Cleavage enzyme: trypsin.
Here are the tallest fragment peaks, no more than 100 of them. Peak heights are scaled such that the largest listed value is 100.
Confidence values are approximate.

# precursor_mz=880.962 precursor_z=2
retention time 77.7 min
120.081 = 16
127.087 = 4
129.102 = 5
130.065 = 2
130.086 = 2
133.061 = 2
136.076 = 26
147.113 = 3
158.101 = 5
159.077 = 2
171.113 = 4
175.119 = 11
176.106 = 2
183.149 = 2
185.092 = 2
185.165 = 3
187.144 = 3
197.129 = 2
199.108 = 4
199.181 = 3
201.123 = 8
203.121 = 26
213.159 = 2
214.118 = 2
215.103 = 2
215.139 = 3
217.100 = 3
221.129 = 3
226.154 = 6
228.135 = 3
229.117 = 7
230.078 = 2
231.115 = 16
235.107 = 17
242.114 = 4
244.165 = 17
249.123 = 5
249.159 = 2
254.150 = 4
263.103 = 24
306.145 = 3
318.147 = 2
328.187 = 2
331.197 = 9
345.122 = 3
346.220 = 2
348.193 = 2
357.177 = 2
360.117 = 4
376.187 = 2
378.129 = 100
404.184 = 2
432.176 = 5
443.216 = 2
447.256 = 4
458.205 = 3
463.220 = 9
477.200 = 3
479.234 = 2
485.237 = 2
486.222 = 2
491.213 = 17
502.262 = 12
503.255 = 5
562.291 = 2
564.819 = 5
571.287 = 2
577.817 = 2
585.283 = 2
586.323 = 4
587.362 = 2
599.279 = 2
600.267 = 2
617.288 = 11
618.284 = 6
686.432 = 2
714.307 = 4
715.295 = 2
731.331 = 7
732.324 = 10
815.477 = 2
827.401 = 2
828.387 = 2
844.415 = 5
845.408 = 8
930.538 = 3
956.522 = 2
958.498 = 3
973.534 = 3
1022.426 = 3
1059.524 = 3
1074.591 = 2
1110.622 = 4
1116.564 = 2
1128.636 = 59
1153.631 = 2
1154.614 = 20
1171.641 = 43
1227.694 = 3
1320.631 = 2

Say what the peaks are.
- y1, 175.119
- y2, 346.220
- y4, 587.362
- y5, 686.432
- y6, 815.477
- y8, 973.534
- y9, 1074.591
- y10, 1171.641
- y10++, 586.323
- b2, 263.103
- b3, 378.129
- b4, 491.213
- b8, 845.408
- y8-NH3, 956.522
- y10-H2O, 1153.631
- y10-NH3, 1154.614
- y10-NH3++, 577.817
- b3-H2O, 360.117
- b8-H2O, 827.401
- a2, 235.107
- a4, 463.220
- int TG, 159.077
- int PT-CO, 171.113
- int LV-CO, 185.165
- int VP, 197.129
- int PT, 199.108
- int DL-CO, 201.123
- int LV, 213.159
- int DL, 229.117
- int DLV, 328.187
- int PTGT, 357.177
- int FDL, 376.187
- int PTGTE, 486.222
- imm(F), 120.081

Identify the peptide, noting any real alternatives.
  DFDLVPTGTEVLQK(carb)R 90%